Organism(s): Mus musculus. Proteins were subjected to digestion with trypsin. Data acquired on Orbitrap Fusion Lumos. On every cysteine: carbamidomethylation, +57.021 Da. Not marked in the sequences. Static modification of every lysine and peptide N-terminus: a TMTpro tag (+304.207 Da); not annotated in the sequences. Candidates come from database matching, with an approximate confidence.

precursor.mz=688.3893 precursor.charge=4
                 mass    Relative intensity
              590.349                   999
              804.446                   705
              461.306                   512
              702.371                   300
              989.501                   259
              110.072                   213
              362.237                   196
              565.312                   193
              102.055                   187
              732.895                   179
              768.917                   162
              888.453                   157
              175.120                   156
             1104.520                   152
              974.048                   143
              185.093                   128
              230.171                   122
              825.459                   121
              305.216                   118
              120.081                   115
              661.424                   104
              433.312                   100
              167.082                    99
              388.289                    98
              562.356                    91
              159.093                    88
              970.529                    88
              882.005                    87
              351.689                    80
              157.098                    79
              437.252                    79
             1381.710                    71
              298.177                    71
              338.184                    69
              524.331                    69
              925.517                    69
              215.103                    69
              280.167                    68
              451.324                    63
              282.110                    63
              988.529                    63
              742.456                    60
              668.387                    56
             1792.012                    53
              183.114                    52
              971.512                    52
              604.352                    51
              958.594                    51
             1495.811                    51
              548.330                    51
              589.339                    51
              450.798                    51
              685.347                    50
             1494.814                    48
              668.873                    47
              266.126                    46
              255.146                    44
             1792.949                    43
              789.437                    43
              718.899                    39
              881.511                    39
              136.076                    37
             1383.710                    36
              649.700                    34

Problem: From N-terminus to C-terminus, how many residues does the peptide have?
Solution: 18 residues in total.

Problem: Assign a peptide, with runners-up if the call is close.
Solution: GVEVDPSLIKDTWHQVYR, probability 0.99

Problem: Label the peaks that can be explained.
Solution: [(102.055, "Imm-E"), (110.072, "Imm-H"), (136.076, "Imm-Y"), (157.098, "int(PS-28)"), (159.093, "Imm-W"), (167.082, "int(PS-18)"), (175.120, "y1"), (185.093, "int(PS)"), (215.103, "int(VD)"), (266.126, "int(HQ)"), (280.167, "int(PSL-18)"), (298.177, "int(PSL)"), (305.216, "cleaved tag"), (338.184, "y2"), (351.689, "y5^2+"), (362.237, "b1"), (433.312, "a2"), (437.252, "y3"), (461.306, "b2"), (562.356, "a3"), (565.312, "y4"), (590.349, "b3"), (649.700, "y13^3+"), (661.424, "int(IKD)"), (685.347, "y5-17"), (702.371, "y5"), (768.917, "y9^2+"), (804.446, "b5"), (825.459, "y10^2+"), (881.511, "b11^2+"), (882.005, "y11^2+"), (888.453, "y6"), (925.517, "y12^2+"), (958.594, "int(PSLIKD)"), (970.529, "b7-18"), (974.048, "y13^2+"), (988.529, "b7"), (989.501, "y7"), (1104.520, "y8")]